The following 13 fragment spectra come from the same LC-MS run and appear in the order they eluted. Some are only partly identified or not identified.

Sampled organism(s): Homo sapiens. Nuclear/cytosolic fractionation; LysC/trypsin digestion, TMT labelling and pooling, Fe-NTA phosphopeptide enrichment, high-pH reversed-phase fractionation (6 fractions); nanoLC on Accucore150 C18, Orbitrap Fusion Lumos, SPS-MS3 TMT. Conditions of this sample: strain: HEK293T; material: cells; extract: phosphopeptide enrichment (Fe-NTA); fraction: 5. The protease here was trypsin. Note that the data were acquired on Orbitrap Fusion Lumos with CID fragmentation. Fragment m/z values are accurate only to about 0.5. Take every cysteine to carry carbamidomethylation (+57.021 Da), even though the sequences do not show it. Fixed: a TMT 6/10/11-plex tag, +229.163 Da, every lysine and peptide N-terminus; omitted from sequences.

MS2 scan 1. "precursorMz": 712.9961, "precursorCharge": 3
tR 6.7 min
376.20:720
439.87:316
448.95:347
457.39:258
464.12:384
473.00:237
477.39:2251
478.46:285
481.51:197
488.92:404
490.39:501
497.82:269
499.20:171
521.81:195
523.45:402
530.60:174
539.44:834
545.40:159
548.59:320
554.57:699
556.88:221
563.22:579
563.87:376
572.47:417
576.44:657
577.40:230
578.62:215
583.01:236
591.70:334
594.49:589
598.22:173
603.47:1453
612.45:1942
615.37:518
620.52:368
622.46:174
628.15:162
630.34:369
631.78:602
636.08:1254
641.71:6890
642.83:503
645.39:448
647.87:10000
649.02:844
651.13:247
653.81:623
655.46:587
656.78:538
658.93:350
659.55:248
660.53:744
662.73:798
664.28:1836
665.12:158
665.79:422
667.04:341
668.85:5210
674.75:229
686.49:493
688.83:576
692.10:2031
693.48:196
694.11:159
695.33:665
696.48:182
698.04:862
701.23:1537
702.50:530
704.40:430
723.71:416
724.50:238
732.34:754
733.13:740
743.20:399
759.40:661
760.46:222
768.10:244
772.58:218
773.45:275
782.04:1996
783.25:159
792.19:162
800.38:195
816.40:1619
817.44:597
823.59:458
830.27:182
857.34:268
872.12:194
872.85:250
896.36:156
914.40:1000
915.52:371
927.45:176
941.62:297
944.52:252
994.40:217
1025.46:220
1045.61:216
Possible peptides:
  AS[+79.9663]SHSSQTQGGGS[+79.9663]VTK (toss-up, 40%)
  ASS[+79.9663]HSSQTQGGGS[+79.9663]VTK (long shot, 30%)
  ASSHS[+79.9663]SQTQGGGS[+79.9663]VTK (long shot, 15%)
  ASSHSS[+79.9663]QTQGGGS[+79.9663]VTK (long shot, 10%)
The doubt is over which residue is modified.
Interpreted peaks for the leading candidate:
b11++: 668.85
y2: 477.39
b4: 692.10
b14-H3PO4++: 782.04
b9++: 612.45
a4: 664.28
y7-H3PO4: 816.40
b9-H2O++: 603.47
y10++: 636.08
y7: 914.40
b12++: 698.04
b8-H2O++: 539.44
b13-H3PO4++: 732.34
y1: 376.20
y6-H3PO4: 759.40
y3: 576.44
y7-H3PO4 iso1: 817.44
y4-H3PO4: 645.39
y7 iso1: 915.52
b10-H3PO4++: 591.70
y2 iso1: 478.46
y6: 857.34
y8-H3PO4: 944.52
y3 iso1: 577.40
y6-H3PO4 iso1: 760.46
b7: 994.40

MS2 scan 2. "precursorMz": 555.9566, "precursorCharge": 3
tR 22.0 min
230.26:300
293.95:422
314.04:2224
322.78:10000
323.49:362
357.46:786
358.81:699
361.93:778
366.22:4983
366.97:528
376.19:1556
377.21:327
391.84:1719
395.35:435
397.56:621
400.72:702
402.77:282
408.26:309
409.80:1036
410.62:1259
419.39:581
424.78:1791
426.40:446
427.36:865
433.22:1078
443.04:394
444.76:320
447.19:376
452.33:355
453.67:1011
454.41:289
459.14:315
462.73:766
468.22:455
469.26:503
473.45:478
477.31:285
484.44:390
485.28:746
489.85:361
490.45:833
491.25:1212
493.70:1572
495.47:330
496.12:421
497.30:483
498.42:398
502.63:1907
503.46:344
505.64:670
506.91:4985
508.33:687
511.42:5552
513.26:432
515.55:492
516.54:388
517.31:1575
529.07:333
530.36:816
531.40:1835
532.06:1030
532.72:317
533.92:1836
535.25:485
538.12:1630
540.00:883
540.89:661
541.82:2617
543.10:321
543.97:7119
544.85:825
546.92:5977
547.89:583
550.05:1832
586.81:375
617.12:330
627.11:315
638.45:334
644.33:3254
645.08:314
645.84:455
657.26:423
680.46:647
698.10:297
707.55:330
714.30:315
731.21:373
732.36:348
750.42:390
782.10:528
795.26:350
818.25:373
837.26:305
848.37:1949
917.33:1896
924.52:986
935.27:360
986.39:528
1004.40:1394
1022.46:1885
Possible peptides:
  SGPS[+79.9663]PLSSPNGK (very likely, 85%)
  S[+79.9663]GPSPLSSPNGK (long shot, 15%)
The doubt is over which residue is modified.
Calculated mass: 1664.8540 Da | Backbone bonds with an ion: 5 of 11
Interpreted peaks for the leading candidate:
y4++: 322.78
b9-H3PO4++ or b8++: 511.42
y5++: 366.22
y4: 644.33
b6: 848.37
b8: 1022.46
p-H2O+++: 550.05
b6++: 424.78
y1: 376.19
b8-H2O: 1004.40
y2: 433.22
y6++: 409.80
b8-H3PO4: 924.52
y3-NH3: 530.36
b8-H3PO4++: 462.73
b6-H3PO4: 750.42
y1 iso1: 377.21

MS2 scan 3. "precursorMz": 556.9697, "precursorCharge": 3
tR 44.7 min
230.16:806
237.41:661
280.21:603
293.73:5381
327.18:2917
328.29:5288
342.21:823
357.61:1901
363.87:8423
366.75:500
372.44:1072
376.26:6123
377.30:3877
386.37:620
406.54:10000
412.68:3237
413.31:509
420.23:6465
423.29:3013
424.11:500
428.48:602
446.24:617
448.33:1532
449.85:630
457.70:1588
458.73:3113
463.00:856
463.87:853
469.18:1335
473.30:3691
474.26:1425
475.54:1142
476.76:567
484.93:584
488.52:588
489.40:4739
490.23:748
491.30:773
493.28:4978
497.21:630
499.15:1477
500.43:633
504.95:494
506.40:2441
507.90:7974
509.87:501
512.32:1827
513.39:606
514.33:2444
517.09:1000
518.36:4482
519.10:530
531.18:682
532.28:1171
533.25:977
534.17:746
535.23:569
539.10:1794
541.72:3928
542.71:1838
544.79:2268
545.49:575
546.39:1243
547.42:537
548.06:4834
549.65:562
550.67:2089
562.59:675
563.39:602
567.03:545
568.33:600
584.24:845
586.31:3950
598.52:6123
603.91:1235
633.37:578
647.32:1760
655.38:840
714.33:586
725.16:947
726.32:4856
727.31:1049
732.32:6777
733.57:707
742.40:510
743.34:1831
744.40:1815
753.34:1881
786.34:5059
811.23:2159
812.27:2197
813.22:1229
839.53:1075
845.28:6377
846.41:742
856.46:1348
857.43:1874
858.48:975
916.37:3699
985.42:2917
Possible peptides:
  EGTSQLAS[+79.9663]PLK (near certain, 99%)
Calculated mass: 1667.8901 Da | Backbone bonds with an ion: 7 of 10
Interpreted peaks:
y5-H3PO4++: 363.87
b5: 732.32
b6: 845.28
y1: 376.26
b10-H3PO4++: 598.52
b8-H3PO4++: 493.28
y2: 489.40
y3: 586.31
b7: 916.37
y5++: 412.68
b7++: 458.73
b6++: 423.29
b8-H3PO4: 985.42
y4: 753.34
b3-H2O: 499.15
y6++: 469.18
y6-H3PO4: 839.53
b3: 517.09
y4-H3PO4: 655.38
y2 iso1: 490.23
b6 iso1: 846.41
b5-H2O: 714.33
b5++: 366.75

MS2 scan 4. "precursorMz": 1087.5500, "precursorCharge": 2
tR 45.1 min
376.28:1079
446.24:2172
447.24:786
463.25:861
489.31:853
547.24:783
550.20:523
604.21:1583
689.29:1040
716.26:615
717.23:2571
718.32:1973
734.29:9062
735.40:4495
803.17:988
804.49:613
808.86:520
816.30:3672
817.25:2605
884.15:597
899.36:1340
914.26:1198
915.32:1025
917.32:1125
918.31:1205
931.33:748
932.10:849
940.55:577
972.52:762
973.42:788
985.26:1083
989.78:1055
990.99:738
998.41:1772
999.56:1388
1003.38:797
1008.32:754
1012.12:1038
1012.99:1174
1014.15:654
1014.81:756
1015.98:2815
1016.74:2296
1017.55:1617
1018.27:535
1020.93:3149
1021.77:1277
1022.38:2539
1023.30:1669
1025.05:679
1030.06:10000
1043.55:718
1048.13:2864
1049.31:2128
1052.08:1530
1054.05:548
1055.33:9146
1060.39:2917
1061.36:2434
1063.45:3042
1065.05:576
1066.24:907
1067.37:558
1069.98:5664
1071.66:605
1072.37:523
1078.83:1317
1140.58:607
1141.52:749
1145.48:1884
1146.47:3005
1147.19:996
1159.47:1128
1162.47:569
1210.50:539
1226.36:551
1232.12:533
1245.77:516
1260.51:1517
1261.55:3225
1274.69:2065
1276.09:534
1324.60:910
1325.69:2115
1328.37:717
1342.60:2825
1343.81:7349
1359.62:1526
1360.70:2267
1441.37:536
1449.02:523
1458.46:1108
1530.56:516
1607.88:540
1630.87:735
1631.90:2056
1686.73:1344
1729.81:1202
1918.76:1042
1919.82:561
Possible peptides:
  TDTGIVTVEQS[+79.9663]PSSSK (very likely, 95%)
Calculated mass: 2173.0921 Da | Backbone bonds with an ion: 10 of 15
Interpreted peaks:
y5: 734.29
y5 iso1: 735.40
b6: 816.30
y8-H3PO4: 1060.39
b11-H3PO4: 1342.60
b5: 717.23
y8-H3PO4 iso1: 1061.36
b2 or y2-NH3: 446.24
b9: 1145.48
b8-H2O: 998.41
b4: 604.21
y11-H3PO4: 1359.62
y10-H3PO4: 1260.51
b8-H2O iso1: 999.56
b7-H2O: 899.36
y9-H3PO4: 1159.47
b7: 917.32
y1: 376.28
a5: 689.29
y6-H3PO4: 803.17
y2: 463.25
b3: 547.24
y8-NH3: 1141.52
y7-H3PO4: 931.33
y14-H3PO4: 1630.87
y5-H2O: 716.26
y8-H2O: 1140.58
y6-NH3: 884.15
y3: 550.20

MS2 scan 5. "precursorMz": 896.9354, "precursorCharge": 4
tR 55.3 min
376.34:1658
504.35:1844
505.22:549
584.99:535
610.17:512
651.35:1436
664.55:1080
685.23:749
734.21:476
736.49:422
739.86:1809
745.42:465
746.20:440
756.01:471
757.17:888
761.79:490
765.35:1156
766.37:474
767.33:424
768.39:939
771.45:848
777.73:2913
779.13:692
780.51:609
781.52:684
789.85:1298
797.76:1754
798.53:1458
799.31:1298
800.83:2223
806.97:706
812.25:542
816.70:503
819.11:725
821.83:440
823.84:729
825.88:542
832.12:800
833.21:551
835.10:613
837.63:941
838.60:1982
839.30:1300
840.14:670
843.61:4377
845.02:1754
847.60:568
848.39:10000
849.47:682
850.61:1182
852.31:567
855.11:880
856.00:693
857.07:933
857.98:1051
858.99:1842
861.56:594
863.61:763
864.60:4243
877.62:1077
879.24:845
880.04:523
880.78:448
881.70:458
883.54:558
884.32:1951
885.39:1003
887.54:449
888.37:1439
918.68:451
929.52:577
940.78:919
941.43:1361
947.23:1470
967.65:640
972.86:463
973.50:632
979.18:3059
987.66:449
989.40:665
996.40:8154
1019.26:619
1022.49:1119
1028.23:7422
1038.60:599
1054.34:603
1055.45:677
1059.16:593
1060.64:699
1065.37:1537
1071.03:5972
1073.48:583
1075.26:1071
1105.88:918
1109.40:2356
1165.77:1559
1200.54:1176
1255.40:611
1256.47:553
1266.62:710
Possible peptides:
  KNS[+79.9663]VHEQEAINSDPELSNCENFQK (toss-up, 50%)
  KNSVHEQEAINS[+79.9663]DPELSNCENFQK (long shot, 35%)
  KNSVHEQEAINSDPELS[+79.9663]NCENFQK (long shot, 15%)
The doubt is over which residue is modified.
Interpreted peaks for the leading candidate:
b13++: 996.40
b22+++: 1028.23
b21+++: 979.18
b16+++: 777.73
b15++: 1109.40
y2: 504.35
b15+++: 739.86
y1: 376.34
b16++: 1165.77
b13-H3PO4++ or y14-H2O++: 947.23
y3: 651.35
y4: 765.35
b4: 967.65
y2 iso1: 505.22
y4 iso1: 766.37

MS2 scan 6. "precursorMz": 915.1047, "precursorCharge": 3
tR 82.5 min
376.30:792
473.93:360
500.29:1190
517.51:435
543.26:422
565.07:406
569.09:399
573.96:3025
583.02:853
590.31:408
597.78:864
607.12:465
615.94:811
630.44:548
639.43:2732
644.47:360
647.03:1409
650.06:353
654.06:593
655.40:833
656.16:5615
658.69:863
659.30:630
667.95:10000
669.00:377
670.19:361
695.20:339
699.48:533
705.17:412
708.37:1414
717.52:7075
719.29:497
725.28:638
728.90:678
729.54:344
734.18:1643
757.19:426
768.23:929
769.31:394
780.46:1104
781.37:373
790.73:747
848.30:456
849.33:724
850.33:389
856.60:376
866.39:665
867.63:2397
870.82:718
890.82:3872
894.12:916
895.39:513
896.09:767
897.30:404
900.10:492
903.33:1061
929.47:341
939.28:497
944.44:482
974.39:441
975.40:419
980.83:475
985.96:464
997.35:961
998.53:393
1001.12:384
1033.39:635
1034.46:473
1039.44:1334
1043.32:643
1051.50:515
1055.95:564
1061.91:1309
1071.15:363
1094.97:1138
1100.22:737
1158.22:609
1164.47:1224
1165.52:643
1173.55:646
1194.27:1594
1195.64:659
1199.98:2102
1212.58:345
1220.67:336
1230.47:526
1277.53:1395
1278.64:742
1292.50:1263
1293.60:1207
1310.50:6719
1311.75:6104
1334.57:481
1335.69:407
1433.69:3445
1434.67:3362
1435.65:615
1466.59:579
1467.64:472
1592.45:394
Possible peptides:
  SFNSDSPSIIGVPSETQTS[+79.9663]PVER (very likely, 95%)
Calculated mass: 2742.2952 Da | Backbone bonds with an ion: 11 of 22
Interpreted peaks:
b11++: 667.95
b12++: 717.52
y11: 1310.50
y11++: 656.16
y16++: 890.82
b12: 1433.69
b12 iso1: 1434.67
b10++: 639.43
y13++: 734.18
b12-H2O++: 708.37
b10: 1277.53
b18++: 1039.44
y11-H2O: 1292.50
b9: 1164.47
y11-H2O iso1: 1293.60
y4: 500.29
b5: 780.46
y8: 997.35
y6: 768.23
b11-H2O++: 658.69
b10 iso1: 1278.64
b6-H2O: 849.33
b9 iso1: 1165.52
b8-H2O: 1033.39
y13: 1466.59
b8: 1051.50
b11: 1334.57
y13 iso1: 1467.64
b11 iso1: 1335.69
y6 iso1: 769.31
y8 iso1: 998.53
b5 iso1: 781.37
y11-H3PO4: 1212.58

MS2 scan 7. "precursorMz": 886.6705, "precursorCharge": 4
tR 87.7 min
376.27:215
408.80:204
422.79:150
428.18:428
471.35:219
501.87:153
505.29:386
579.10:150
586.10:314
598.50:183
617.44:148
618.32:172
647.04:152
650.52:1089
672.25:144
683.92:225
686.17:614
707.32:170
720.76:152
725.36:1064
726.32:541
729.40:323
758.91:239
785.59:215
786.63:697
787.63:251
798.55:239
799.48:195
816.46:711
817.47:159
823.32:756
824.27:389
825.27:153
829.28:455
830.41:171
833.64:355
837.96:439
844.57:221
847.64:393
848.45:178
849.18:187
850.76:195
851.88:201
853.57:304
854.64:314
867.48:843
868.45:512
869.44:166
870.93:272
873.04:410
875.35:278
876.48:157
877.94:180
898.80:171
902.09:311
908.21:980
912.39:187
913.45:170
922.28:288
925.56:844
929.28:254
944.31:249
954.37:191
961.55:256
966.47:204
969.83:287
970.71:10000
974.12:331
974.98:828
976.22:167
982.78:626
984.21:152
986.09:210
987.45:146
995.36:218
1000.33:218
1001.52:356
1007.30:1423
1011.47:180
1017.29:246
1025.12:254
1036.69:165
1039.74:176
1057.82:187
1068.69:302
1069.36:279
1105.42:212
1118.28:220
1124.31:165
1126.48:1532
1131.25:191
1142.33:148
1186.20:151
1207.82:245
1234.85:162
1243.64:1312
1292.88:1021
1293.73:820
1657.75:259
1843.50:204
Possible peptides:
  ERPISMINEASNYNVTSDYAVHPMS[+79.9663]PVGR (near certain, 99%)
Calculated mass: 3542.6526 Da | Backbone bonds with an ion: 9 of 28
Interpreted peaks:
b18++: 1126.48
b9++: 650.52
y7-H3PO4 or b4: 725.36
b21++: 1292.88
b22+++ or y25-H3PO4+++: 908.21
b15++: 974.98
y7: 823.32
y4: 428.18
y7 iso1: 824.27
b11++: 729.40
b17++: 1068.69
y9-H3PO4: 961.55
b16++: 1025.12

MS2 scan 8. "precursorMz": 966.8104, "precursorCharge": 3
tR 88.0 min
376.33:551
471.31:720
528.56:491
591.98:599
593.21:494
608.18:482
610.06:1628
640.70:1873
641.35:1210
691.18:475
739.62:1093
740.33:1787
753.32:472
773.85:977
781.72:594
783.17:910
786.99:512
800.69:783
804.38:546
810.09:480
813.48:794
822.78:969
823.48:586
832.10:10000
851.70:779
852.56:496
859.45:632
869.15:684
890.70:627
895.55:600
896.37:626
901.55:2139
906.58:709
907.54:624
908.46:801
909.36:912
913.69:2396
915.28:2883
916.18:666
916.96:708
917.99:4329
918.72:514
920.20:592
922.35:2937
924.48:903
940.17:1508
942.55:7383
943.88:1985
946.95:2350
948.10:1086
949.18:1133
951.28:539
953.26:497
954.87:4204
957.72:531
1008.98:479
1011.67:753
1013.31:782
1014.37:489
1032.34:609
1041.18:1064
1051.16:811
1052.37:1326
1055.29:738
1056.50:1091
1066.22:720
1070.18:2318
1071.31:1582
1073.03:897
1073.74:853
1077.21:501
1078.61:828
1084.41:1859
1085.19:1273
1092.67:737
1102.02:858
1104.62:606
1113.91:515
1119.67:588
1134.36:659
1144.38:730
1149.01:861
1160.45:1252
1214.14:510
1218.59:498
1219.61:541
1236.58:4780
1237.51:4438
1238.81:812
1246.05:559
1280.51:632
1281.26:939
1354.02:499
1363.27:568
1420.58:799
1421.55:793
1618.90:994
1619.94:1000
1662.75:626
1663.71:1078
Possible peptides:
  QLPPSYGTYPSPTPLGPGSTS[+79.9663]SLER (toss-up, 40%)
  QLPPSYGTYPSPTPLGPGSTSS[+79.9663]LER (long shot, 20%)
  QLPPSYGTYPSPTPLGPGS[+79.9663]TSSLER (long shot, 20%)
  QLPPSYGTYPSPTPLGPGST[+79.9663]SSLER (long shot, 15%)
The doubt is over which residue is modified.
Interpreted peaks for the leading candidate:
y16++: 832.10
b9: 1236.58
b9 iso1: 1237.51
y18-H2O++: 954.87
b6 or y9-H3PO4: 915.28
y17++: 913.69
y10: 1070.18
b16++ or y19-H3PO4++: 943.88
y12++: 640.70
y14++: 740.33
y10 iso1: 1071.31
y10-H2O: 1052.37
b8-NH3: 1056.50
b13 iso1: 1619.94
b13: 1618.90
y16-H2O++: 822.78
y15++: 783.17
b21-H3PO4++: 1149.01
y20++: 1073.74
b11: 1420.58
b11 iso1: 1421.55
y9: 1013.31
b2: 471.31
y12: 1280.51
y16: 1662.75
y9 iso1: 1014.37

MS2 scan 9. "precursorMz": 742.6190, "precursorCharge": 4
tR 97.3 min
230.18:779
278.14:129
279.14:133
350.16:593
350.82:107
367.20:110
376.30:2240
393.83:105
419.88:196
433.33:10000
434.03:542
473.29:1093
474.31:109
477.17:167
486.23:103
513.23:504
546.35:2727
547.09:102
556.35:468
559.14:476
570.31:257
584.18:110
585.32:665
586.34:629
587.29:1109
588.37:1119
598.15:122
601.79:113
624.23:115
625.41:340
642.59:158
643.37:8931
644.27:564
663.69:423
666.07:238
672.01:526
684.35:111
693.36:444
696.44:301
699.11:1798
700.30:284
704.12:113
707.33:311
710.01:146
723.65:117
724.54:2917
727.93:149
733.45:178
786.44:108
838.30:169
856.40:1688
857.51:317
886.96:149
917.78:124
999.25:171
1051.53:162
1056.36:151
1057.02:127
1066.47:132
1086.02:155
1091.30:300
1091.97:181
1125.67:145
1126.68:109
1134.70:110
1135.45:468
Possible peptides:
  LSEPSLPIEDS[+79.9663]QDLYNASPEPK (very likely, 85%)
  LSEPSLPIEDSQDLY[+79.9663]NASPEPK (long shot, 15%)
The doubt is over which residue is modified.
Calculated mass: 2966.4568 Da | Backbone bonds with an ion: 5 of 21
Interpreted peaks for the leading candidate:
y1: 376.30
y4: 699.11
b6: 856.40
y2: 473.29
y3-NH3: 585.32
y4++: 350.16
b3: 559.14
y4 iso1: 700.30
y2 iso1: 474.31

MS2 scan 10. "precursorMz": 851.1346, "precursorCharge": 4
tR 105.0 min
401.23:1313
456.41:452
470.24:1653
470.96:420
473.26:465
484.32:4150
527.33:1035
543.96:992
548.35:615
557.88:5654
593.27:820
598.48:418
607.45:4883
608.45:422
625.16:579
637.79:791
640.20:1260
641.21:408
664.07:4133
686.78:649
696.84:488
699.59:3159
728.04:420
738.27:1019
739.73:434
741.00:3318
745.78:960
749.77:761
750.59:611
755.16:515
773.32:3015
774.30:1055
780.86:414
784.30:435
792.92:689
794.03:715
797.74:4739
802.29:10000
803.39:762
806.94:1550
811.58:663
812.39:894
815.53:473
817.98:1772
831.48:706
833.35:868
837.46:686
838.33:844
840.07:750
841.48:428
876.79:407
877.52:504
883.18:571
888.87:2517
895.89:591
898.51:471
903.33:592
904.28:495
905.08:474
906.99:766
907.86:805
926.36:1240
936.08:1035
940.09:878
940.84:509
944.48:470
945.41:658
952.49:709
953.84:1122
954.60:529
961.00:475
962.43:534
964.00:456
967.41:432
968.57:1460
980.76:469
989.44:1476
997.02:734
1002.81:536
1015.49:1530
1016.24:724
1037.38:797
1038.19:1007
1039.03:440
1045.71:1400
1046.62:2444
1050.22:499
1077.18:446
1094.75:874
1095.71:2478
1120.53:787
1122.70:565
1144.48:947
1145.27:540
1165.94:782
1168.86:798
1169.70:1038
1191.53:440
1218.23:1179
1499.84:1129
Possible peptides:
  DSLLDGHFVLATLSDTDSHS[+79.9663]QDLGS[+79.9663]PER (likely, 80%)
  DSLLDGHFVLATLSDTDS[+79.9663]HSQDLGS[+79.9663]PER (long shot, 15%)
The doubt is over which residue is modified.
Interpreted peaks for the leading candidate:
b8++: 557.88
b9++: 607.45
b7++: 484.32
b10++: 664.07
b11++: 699.59
b5: 773.32
b22+++: 888.87
b21-H3PO4+++: 817.98
y4-H3PO4: 470.24
b17++: 1015.49
y18-H3PO4++: 989.44
y3: 401.23
y6-H3PO4 or b4-H2O: 640.20
y21++: 1218.23
b5 iso1: 774.30
y5-H3PO4 or b3-H2O: 527.33
y6: 738.27
y13-H3PO4++: 745.78
y20++: 1144.48
b6-H2O or y21+++: 812.39
y19++: 1094.75
b15++: 907.86
y11-H3PO4++: 637.79
y16++: 952.49
y16-H3PO4++: 903.33
y15++: 895.89
y5: 625.16
b7: 967.41

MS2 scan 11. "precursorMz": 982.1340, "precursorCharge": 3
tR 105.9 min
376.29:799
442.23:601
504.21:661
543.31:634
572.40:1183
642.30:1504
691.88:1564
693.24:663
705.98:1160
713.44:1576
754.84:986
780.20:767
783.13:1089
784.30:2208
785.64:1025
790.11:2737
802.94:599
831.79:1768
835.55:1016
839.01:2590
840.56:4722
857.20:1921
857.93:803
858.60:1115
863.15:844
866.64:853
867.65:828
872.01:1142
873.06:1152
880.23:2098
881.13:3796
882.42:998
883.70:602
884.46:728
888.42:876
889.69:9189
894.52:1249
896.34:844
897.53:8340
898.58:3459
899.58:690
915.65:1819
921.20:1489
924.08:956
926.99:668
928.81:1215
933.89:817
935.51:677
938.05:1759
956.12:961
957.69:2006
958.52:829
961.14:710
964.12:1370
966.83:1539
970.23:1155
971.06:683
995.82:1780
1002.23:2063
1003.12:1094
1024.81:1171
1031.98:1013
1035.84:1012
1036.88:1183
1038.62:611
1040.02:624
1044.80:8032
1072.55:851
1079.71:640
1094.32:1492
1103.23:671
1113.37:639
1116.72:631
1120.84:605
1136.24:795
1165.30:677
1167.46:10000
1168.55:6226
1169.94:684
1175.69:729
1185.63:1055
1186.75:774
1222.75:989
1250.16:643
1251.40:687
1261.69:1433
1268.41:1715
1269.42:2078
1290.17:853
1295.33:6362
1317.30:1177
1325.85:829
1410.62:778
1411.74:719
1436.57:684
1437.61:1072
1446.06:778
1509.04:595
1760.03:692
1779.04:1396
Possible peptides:
  IVTVAAISQDS[+79.9663]NPATPNVSTNMEEF (toss-up, 55%)
  IVTVAAIS[+79.9663]QDSNPATPNVSTNMEEF (long shot, 35%)
The doubt is over which residue is modified.
Interpreted peaks for the leading candidate:
y10: 1167.46
b15++: 889.69
b7: 897.53
b18++: 1044.80
y10 iso1: 1168.55
b15-H3PO4++: 840.56
b7 iso1: 898.58
b14-H3PO4++: 790.11
b14++: 839.01
b6: 784.30
y7: 857.20
b16++: 938.05
y11: 1268.41
b5: 713.44
b4: 642.30
b12-H3PO4++: 705.98
b12++ or b13-H3PO4++: 754.84
b23++: 1325.85
b12-H3PO4: 1410.62
b12-H3PO4 iso1: 1411.74
y11-NH3: 1251.40
y13: 1436.57
b3: 543.31
b2: 442.23

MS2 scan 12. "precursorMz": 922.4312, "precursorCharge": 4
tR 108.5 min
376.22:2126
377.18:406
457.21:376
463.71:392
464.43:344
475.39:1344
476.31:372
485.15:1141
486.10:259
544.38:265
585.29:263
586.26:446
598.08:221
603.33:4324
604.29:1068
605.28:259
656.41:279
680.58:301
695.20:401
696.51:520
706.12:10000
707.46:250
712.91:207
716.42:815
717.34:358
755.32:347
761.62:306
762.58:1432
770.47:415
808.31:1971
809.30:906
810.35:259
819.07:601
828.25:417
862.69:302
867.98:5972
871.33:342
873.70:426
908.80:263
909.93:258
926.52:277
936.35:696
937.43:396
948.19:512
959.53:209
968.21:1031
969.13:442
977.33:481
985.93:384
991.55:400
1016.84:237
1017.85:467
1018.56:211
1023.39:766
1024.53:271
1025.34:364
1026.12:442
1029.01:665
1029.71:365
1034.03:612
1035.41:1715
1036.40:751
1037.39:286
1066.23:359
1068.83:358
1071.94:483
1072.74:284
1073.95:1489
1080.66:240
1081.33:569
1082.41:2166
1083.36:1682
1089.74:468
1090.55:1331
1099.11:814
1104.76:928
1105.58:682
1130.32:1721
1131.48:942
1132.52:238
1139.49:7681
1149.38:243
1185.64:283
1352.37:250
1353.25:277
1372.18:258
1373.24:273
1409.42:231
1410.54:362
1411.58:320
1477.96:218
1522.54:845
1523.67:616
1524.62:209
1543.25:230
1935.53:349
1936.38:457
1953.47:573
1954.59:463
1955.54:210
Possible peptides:
  NISS[+79.9663]DDS[+79.9663]EDGLDDSNPLLPQSGDPLIQVK (toss-up, 55%)
  NIS[+79.9663]S[+79.9663]DDSEDGLDDSNPLLPQSGDPLIQVK (long shot, 25%)
  NIS[+79.9663]SDDS[+79.9663]EDGLDDSNPLLPQSGDPLIQVK (long shot, 20%)
The doubt is over which residue is modified.
Interpreted peaks for the leading candidate:
y11++: 706.12
y14++: 867.98
y3: 603.33
b17++: 1082.41
y1: 376.22
b5-H2O: 808.31
y12++: 762.58
y2: 475.39
y3 iso1: 604.29
y16++: 968.21
b11: 1522.54
y4: 716.42
b11 iso1: 1523.67
y1 iso1: 377.18
y2 iso1: 476.31
y4 iso1: 717.34
b14-H3PO4++: 871.33
y9: 1185.64
y6: 926.52
b3: 544.38
b9: 1352.37
y8-H2O: 1080.66
b10: 1409.42

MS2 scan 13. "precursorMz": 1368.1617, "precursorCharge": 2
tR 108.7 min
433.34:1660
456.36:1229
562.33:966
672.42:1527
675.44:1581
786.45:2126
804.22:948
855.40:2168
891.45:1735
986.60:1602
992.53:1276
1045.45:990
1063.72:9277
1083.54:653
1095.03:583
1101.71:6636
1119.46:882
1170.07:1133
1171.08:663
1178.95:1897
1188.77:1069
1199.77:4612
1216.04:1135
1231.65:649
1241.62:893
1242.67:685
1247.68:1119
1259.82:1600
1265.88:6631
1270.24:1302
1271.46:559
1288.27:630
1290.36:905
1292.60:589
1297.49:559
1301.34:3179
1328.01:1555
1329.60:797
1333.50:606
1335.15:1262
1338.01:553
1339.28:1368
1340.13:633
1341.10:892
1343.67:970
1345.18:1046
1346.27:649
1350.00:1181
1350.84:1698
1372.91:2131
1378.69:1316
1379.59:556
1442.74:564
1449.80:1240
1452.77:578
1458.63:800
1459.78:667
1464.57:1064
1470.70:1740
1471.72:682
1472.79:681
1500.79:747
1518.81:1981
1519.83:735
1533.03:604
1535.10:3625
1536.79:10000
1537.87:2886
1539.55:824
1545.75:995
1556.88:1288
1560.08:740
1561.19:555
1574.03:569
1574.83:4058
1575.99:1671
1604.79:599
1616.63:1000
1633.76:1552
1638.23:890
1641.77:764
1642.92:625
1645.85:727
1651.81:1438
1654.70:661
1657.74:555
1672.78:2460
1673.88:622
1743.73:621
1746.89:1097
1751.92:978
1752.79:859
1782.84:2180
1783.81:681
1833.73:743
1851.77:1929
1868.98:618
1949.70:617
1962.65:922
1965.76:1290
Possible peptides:
  IISENS[+79.9663]MDSAISDATSELEGK (very likely, 95%)
Calculated mass: 2734.3026 Da | Backbone bonds with an ion: 15 of 20
Interpreted peaks:
y13: 1536.79
y8: 1063.72
b8-H3PO4: 1101.71
y10: 1265.88
b13-H3PO4: 1574.83
y13 iso1: 1537.87
b13: 1672.78
y15: 1782.84
b6-H3PO4: 855.40
b5: 786.45
y13-H2O: 1518.81
b11: 1470.70
y6: 891.45
b13-H3PO4 iso1: 1575.99
y2: 433.34
b7-H3PO4: 986.60
y4: 675.44
b4: 672.42
y14: 1651.81
y11: 1378.69
y7: 992.53
y12: 1449.80
b2: 456.36
y10-H2O: 1247.68
b15-H3PO4: 1746.89
y3: 562.33
a10: 1329.60
b14-H3PO4: 1645.85
b11 iso1: 1471.72
y15 iso1: 1783.81
b12-H3PO4: 1459.78
b13-H2O: 1654.70
b13 iso1: 1673.88
b14: 1743.73
b11-H2O: 1452.77
a11: 1442.74
y11 iso1: 1379.59